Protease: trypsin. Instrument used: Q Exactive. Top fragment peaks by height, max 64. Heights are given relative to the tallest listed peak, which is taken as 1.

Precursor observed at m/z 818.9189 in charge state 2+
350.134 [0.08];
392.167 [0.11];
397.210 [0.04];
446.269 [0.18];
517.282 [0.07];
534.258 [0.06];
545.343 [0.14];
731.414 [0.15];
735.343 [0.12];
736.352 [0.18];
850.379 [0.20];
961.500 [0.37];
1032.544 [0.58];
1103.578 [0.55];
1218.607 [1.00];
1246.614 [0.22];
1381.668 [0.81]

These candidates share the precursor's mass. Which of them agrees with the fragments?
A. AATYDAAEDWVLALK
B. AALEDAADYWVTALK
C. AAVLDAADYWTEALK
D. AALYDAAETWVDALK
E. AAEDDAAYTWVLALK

Answer D: AALYDAAETWVDALK. The counts of b and y ions that match are 0 for A, 1 for B, 0 for C, 8 for D and 0 for E.

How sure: very strong
Fragment matches: [(446.27, "y4+"), (731.41, "y6+"), (961.50, "y8+"), (1032.54, "y9+"), (1103.58, "y10+"), (1218.61, "y11+"), (1381.67, "y12+"), (534.26, "b5+"), (350.13, "YDA internal")]